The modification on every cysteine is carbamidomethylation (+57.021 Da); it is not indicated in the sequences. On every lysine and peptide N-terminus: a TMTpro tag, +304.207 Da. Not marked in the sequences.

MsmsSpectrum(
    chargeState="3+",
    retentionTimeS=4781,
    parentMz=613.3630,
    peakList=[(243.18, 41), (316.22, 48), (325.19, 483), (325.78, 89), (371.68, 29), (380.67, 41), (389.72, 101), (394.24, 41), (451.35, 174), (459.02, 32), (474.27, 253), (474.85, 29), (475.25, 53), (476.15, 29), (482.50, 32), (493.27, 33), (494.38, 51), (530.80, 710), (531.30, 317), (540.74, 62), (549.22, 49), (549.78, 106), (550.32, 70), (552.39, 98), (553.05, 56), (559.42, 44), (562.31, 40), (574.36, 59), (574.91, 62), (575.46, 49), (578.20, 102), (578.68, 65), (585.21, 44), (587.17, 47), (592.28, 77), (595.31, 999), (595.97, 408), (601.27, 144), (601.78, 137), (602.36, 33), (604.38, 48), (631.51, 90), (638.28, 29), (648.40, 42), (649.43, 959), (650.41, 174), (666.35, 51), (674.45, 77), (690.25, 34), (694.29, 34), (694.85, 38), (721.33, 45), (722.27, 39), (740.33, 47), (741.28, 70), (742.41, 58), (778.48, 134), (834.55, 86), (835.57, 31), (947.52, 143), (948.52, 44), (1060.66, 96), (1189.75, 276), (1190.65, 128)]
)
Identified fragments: [(451.35, "y1 +K"), (552.39, "y2 +T"), (649.43, "y3 +P"), (325.19, "y3 2+"), (778.48, "y4 +E"), (389.72, "y4 2+"), (834.55, "b5"), (947.52, "b6 +L"), (474.27, "b6 2+"), (1060.66, "b7 +L"), (530.80, "b7 2+"), (1189.75, "b8 +E"), (595.31, "b8 2+"), (631.51, "y3-H2O"), (650.41, "y3 M+1"), (835.57, "b5 M+1"), (948.52, "b6 M+1"), (1190.65, "b8 M+1")]
Assignment: TLGEELLEPTK 95% / TLEGELLEPTK 5%
Two adjacent residues could be the other way round.
Mods: only the fixed ones
Calculated mass: 1837.0694 Da
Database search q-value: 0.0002
Protein match: Phosphoribosylformylglycinamidine cyclo-ligase (purM, A0A291QBQ2)
Protein's organism: Streptomyces formicae
Residues the ladder does not order: T1-E5

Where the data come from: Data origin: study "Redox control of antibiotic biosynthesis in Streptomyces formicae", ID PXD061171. Taxon: Streptomyces formicae. Digestion was done with trypsin. The mass spectrometer used was Orbitrap Eclipse, with CID as the fragmentation method. Fragment masses are of low resolution, good to about 0.5 m/z.